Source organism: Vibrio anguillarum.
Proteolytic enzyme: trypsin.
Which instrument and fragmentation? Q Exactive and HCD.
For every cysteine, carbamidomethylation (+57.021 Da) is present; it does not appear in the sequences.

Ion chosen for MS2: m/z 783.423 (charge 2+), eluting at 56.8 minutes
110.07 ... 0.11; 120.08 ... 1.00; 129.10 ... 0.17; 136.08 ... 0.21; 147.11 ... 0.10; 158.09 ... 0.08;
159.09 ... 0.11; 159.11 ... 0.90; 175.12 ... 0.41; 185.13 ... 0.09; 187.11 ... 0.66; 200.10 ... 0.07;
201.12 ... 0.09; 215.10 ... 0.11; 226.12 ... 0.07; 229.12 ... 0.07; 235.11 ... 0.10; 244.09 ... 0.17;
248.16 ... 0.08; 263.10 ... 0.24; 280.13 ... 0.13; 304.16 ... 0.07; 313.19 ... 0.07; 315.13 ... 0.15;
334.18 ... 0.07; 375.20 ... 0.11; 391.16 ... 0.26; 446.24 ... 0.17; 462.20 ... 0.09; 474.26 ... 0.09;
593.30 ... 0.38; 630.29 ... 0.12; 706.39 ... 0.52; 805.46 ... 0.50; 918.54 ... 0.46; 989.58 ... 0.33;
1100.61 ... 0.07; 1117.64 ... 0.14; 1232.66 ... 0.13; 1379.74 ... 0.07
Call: SVFDQALVIFAAER
Posterior probability: 99%
PTMs: none
Formula: C72H112N18O21
Explained intensity: 85%
Cleavages seen: 12 of 13
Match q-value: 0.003
Protein match: ATP synthase subunit alpha (atpA, A0A191W7I8)
Protein positions: 440-453
Protein's organism: Vibrio anguillarum
Neutral mass: 1564.831 Da
Peptide ends: one end was not made by the enzyme
Residues whose order the peaks leave open: S1-V2
Peaks accounted for: 120.08 is imm F | 158.09 is y1-17 | 159.11 is a2 | 175.12 is y1 | 185.13 is int AL | 187.11 is b2 | 200.10 is int QA | 235.11 is int FD-28 | 244.09 is int DQ | 263.10 is int FD | 304.16 is y2 | 313.19 is int QAL | 315.13 is int DQA | 334.18 is b3 | 375.20 is y3 | 391.16 is int FDQ | 446.24 is y4 | 462.20 is int FDQA | 593.30 is y5 | 630.29 is b6-18 | 706.39 is y6 | 805.46 is y7 | 918.54 is y8 | 989.58 is y9 | 1100.61 is y10-17 | 1117.64 is y10 | 1232.66 is y11 | 1379.74 is y12